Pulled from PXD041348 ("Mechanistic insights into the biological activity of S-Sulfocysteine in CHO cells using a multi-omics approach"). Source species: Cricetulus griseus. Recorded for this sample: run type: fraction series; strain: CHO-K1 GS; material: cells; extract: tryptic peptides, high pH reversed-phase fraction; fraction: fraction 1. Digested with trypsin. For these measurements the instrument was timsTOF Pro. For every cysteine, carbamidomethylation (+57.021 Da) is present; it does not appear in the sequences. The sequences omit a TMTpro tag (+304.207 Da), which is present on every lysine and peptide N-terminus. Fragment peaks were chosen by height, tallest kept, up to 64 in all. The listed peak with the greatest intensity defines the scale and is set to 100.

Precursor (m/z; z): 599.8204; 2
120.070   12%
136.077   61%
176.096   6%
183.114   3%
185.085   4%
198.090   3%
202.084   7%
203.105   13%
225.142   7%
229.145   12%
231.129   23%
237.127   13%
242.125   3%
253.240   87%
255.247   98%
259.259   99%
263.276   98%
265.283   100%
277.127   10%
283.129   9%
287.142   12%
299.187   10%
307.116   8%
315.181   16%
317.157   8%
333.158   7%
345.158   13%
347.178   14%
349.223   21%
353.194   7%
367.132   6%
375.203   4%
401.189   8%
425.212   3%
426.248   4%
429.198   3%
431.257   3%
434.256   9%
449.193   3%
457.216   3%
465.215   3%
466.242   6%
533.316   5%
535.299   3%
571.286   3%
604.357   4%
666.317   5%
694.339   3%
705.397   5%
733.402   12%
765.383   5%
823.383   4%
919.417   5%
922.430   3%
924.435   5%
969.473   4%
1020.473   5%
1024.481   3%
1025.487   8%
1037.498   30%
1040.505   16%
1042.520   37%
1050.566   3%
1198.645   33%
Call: EVAEYQR, 90%
Monoisotopic mass: 1197.6314 Da | Precursor mass error: -4.3 ppm | Cleavages seen: 4 of 6 | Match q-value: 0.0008 | Precursor neutral mass: 1197.626 Da | Order not shown by the fragments: Y5-R7
Fragment assignments: 136.077 [immonium Y], 434.256 [b1], 466.242 [y3], 533.316 [b2], 604.357 [b3], 666.317 [y5], 733.402 [b4], 765.383 [y6]